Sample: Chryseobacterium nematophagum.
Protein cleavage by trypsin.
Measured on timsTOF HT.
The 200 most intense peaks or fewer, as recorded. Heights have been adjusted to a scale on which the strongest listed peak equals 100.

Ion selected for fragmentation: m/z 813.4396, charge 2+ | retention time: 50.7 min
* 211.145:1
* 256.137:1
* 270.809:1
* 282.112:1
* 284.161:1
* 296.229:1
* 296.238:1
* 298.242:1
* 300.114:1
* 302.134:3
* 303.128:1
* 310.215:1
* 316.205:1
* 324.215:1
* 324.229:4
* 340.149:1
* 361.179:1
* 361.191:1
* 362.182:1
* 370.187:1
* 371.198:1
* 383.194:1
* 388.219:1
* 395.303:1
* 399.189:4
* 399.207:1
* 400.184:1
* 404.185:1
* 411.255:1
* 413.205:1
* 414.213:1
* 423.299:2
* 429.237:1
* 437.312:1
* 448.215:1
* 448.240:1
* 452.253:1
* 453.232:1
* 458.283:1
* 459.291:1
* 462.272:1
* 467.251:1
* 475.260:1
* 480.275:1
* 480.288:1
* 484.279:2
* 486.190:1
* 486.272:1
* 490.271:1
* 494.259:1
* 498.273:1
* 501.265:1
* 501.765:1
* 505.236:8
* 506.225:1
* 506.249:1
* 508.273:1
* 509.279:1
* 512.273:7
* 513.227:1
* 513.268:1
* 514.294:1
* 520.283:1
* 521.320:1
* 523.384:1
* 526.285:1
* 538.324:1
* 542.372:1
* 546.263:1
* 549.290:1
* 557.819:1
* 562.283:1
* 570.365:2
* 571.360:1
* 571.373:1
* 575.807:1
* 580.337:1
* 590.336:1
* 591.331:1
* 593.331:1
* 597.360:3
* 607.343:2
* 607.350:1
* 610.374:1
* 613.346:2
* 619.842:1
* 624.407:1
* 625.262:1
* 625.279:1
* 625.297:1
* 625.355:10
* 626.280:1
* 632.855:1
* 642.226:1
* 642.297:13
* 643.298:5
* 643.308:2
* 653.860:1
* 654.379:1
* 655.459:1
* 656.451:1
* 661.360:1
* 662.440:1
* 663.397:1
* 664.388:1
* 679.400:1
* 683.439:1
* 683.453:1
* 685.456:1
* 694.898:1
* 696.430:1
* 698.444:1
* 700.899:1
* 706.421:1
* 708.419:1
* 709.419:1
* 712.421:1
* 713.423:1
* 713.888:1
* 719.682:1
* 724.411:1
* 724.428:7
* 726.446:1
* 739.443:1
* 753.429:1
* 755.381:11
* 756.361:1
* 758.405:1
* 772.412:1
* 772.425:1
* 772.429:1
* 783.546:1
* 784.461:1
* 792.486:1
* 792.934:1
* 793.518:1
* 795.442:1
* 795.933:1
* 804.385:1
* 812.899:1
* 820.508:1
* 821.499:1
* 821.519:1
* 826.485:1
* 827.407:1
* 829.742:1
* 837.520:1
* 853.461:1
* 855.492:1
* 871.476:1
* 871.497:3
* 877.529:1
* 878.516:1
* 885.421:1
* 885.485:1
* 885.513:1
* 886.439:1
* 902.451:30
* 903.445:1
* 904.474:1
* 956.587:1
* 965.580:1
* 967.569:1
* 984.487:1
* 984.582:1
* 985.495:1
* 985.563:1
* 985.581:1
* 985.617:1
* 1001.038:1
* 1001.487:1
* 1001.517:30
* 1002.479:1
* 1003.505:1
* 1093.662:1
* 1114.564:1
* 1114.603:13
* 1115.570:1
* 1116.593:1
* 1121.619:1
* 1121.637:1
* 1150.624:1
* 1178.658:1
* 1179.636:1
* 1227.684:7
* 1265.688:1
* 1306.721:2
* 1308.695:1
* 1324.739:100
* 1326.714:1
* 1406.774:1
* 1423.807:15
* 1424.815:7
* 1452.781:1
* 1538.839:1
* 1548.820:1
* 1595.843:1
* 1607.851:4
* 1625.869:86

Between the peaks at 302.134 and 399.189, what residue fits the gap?
It works out to 97.055, which fits proline (P) (residue mass 97.053).

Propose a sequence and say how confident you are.
SDVPLIVFLHGSGER
Conf.: very strong, 99%
Lower-ranked matches: n/a

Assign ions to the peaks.
ion	m/z
int PL	211.145
b3	302.134
int VPL	310.215
int PLI	324.229
y3	361.179
b4	399.189
int VPLI	423.299
y4	448.215
a5	484.279
b5-H2O	494.259
y9 2+	501.265
y9 2+ M+1	501.765
y5	505.236
b5	512.273
y10-NH3 2+	549.290
int PLIVF	570.365
int PLIVF M+1	571.373
a6	597.360
b6-H2O	607.343
b6	625.355
y6	642.297
y6 M+1	643.298
int PLIVFL	683.453
a7	696.430
b7-H2O	706.421
b7	724.428
y7	755.381
b8	871.497
y8-NH3	885.421
y8	902.451
a9	956.587
y9-NH3	984.487
b9	984.582
y9-NH3 M+1	985.495
b9 M+1	985.581
y9	1001.517
y10	1114.603
b10	1121.637
b11	1178.658
y11	1227.684
b12	1265.688
y12-H2O	1306.721
y12	1324.739
y13-NH3	1406.774
y13	1423.807
y13 M+1	1424.815
y14	1538.839
prec	1625.869

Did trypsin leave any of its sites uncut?
It has none.

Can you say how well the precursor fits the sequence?
Calculation gives m/z 813.4359, hence an error of +4.5 ppm.